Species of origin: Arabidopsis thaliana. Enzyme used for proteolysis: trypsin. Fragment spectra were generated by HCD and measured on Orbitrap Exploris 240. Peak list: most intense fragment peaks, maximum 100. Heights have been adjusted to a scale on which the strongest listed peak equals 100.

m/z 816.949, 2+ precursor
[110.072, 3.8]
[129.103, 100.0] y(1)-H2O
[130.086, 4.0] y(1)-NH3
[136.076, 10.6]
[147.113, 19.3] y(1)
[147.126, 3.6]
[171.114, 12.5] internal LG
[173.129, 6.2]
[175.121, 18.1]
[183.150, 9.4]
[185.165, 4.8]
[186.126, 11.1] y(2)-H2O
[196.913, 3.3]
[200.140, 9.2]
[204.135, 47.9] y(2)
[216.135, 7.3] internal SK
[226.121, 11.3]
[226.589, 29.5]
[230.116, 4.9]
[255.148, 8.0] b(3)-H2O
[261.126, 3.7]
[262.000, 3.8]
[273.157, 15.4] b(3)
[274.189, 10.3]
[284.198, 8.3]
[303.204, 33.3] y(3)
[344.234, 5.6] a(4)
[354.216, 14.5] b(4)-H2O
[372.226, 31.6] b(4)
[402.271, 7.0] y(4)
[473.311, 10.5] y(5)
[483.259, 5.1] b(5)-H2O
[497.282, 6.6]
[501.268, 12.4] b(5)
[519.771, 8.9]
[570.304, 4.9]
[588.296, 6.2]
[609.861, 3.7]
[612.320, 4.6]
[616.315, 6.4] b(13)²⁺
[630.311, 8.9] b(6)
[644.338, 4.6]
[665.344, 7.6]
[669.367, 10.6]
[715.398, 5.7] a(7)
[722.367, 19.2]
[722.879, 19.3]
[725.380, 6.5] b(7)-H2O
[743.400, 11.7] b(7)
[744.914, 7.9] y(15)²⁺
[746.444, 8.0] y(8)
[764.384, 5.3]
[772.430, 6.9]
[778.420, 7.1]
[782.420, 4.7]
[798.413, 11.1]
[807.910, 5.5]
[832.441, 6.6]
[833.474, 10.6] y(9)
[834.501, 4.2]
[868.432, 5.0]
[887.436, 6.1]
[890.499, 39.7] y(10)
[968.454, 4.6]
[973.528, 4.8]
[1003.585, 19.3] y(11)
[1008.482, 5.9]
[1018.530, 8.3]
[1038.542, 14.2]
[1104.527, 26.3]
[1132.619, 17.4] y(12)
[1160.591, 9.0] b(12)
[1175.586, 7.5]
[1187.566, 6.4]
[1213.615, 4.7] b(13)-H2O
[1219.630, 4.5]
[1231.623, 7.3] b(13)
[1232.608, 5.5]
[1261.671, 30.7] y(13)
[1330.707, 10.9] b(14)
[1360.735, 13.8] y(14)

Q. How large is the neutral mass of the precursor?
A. 1631.883 Da; that is (m/z − 1.00728) times 2.

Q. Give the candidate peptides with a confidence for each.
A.
#1 GSKVEELGSSSVAVVGK (99%)

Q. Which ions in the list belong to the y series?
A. y1, y2, y3, y4, y5, y8, y9, y10, y11, y12, y13, y14 and y15.

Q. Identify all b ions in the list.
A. b3, b4, b5, b6, b7, b12, b13 and b14.

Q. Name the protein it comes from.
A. Protein CLMP1 (CLMP1, O48802), residues 266 to 282 (not unique: other genes encoding it, 1).

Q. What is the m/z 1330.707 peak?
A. The peak at m/z 1330.707 is assigned to b(14), which represents the first 14 residues (GSKVEELGSSSVAV), charge 1+.